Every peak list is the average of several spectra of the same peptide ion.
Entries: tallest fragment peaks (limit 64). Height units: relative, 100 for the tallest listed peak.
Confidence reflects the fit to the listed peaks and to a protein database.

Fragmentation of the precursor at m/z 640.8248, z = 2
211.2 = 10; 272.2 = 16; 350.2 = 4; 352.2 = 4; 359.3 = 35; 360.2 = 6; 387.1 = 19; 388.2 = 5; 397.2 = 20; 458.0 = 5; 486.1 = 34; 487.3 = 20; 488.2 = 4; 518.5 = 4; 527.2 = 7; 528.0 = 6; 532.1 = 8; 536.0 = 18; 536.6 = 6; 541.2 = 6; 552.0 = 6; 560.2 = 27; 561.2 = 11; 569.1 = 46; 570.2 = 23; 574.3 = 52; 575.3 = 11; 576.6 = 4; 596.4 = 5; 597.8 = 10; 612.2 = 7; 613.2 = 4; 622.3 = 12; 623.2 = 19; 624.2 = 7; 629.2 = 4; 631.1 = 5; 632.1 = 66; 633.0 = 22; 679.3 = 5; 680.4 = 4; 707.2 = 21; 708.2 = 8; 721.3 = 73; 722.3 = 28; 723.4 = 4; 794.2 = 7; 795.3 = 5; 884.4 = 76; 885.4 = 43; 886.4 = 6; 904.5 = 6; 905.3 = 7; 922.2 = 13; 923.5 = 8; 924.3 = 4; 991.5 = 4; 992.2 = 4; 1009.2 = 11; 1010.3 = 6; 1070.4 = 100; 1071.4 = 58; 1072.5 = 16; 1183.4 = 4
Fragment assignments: y2 272.2; y3 359.3; y5 574.3; y6 721.3; y7 884.4; y8 1070.4; y8^2 536.0; b2 211.2; b3 397.2; b4 560.2; b5 707.2; b6 794.2; b7 922.2; b7-18 904.5; b7-17 905.3; b8-18 991.5; a4 532.1; a5 679.3; parent-18^2 632.1; y3 isotope 360.2; b4 isotope 561.2; y5 isotope 575.3; b5 isotope 708.2; y6 isotope 722.3; y7 isotope 885.4; y8 isotope 1071.4
Matches:
1) PLWYFSQSPR | 99%
Modifications: none | Share of listed intensity explained: 67% | Cleavages seen: 7 of 9 | Stretches of unproven order: P1-L2, P9-R10

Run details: The sample originates from Rattus norvegicus. Dissociation method: CID. Fragment masses are of low resolution, good to about 0.5 m/z.